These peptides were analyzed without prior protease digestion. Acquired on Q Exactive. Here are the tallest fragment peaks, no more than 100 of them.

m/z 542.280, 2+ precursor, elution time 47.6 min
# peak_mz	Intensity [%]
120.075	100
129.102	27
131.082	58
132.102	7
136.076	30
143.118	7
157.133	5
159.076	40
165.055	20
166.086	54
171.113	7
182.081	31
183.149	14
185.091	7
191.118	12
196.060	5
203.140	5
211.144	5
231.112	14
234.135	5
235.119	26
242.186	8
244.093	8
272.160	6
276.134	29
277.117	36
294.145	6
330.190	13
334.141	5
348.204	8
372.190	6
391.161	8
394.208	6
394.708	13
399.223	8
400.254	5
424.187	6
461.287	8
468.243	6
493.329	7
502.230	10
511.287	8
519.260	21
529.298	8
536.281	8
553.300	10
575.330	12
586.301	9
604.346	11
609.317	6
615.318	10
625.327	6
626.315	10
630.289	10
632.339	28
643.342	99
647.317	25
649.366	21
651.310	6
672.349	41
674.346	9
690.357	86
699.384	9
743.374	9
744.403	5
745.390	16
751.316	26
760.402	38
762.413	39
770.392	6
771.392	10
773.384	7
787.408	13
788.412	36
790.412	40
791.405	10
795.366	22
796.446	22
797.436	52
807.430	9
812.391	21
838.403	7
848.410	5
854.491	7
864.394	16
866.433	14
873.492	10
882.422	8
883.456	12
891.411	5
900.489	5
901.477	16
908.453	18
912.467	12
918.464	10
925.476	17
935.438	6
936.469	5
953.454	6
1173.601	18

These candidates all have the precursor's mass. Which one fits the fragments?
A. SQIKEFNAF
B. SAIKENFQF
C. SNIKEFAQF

Answer: B

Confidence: 99%
Identified fragments:
  131.08 a(2)
  159.08 b(2)
  166.09 y(1)
  272.16 b(3)
  276.13 y(2)-H2O
  277.12 y(2)-NH3
  294.15 y(2)
  372.19 internal-KEN
  391.16 internal-ENF
  400.25 b(4)
  424.19 y(3)-NH3
  511.29 b(5)-H2O
  529.30 b(5)
  625.33 b(6)-H2O
  626.32 b(6)-NH3
  643.34 b(6)
  762.41 a(7)
  773.38 b(7)-NH3
  790.41 b(7)
  795.37 y(6)-NH3
  812.39 y(6)
  908.45 y(7)-NH3
  918.46 b(8)
  925.48 y(7)